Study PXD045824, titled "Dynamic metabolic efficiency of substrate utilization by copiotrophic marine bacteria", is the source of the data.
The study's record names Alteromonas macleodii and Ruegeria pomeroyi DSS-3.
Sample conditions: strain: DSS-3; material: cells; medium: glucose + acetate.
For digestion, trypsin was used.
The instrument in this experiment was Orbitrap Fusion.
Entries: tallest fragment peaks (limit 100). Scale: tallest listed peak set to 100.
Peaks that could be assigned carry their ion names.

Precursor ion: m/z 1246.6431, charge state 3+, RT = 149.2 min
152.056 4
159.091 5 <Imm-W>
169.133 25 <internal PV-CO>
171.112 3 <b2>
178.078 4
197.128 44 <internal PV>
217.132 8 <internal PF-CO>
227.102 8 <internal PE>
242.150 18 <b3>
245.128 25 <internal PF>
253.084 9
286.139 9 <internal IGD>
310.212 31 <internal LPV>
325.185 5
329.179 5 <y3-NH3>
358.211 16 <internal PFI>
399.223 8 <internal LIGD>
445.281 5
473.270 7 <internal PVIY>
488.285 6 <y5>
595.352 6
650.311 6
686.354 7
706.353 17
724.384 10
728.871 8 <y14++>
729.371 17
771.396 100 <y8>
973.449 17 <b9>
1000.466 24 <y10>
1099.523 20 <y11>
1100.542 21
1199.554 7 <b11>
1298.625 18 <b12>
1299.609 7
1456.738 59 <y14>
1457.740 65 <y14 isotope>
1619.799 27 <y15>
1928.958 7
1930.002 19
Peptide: AVALSGQC(+57.02)WPEVLIGDLPVIYPFIVNDPGEAAQAK (prob. 0.90)
Error: -2.7 ppm | From protein: CobN (SPO2863, Q5LPI5) | Protein's organism: Ruegeria pomeroyi | Order not fixed by the main ion series: A1-V2, L4-W9, P10-E11, L13-I20, P22-I24, N26-D27, P28-E30, A31-K35